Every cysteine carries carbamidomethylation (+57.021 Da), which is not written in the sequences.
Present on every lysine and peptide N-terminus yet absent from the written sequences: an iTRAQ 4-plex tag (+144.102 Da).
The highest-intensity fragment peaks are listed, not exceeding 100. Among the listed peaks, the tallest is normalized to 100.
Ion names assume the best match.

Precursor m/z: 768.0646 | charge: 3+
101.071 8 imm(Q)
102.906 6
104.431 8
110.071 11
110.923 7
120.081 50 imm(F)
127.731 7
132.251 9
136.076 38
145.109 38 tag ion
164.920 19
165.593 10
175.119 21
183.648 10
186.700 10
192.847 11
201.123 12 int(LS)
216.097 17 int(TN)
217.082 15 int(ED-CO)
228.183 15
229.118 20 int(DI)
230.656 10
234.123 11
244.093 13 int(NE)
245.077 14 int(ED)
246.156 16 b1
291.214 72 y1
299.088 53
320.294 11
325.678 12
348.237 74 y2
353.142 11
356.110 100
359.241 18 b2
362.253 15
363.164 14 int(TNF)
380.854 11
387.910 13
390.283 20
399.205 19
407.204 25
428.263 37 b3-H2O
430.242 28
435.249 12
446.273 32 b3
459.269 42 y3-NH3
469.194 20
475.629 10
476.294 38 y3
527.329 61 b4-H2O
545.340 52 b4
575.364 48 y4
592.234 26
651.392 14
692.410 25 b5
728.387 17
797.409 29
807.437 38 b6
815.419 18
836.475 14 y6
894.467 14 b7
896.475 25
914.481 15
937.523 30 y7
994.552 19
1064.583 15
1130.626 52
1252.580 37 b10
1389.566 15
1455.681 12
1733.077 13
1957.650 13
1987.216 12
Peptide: TLSVFDSNEDITNFVQGK
How sure: secure
Mods: only the fixed ones
Chemical formula: C96[13C]6H160N24[15N]2O34
Error: -0.5 ppm
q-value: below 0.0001
Taxon: Mus musculus
Measured neutral mass: 2301.172 Da

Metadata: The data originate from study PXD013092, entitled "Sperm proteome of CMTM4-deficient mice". Sample source (organism): Mus musculus. Sample details: material: sperm; itraq mix: Cmtm4 knockout and wild type. The protein sample was treated with trypsin for digestion. Instrument used: Q Exactive.